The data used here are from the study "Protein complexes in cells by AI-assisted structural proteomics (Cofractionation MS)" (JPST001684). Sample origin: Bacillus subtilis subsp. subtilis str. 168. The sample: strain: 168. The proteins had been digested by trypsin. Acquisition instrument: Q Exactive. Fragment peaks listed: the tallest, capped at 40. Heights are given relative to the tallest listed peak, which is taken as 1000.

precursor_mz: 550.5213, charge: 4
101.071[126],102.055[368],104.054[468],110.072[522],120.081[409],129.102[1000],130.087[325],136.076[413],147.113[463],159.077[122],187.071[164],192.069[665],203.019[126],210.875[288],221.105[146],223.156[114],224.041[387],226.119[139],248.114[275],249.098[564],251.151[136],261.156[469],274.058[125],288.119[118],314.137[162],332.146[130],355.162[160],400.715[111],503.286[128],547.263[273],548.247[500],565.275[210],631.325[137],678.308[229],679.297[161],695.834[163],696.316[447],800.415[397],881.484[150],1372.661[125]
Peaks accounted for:
- 101.07: a1
- 102.06: imm(E)
- 104.05: imm(M)
- 110.07: imm(H)
- 129.10: y1-H2O
- 130.09: y1-NH3
- 147.11: y1
- 159.08: internal-GE-CO
- 187.07: internal-GE
- 223.16: internal-HI-CO
- 248.11: b2-H2O
- 249.10: b2-NH3
- 251.15: internal-HI
- 261.16: y2
- 503.29: y4
- 547.26: b5-H2O
- 548.25: b5-NH3
- 565.28: b5
- 631.33: y10++
- 678.31: b6-H2O
- 679.30: b6-NH3
- 695.83: y11++
- 696.32: b6
- 881.48: y7
- 1372.66: y11-H2O
Leading candidate: QHIGEMIEENHHLQLENK
Estimated probability: 90%
Source protein: Replication initiation control protein YabA (yabA, P37542) | Residues: 29-46 | Observed mass: 2198.056 Da | Residues whose order the peaks leave open: Q1-E5, E9-H11, H12-Q14, L15-E16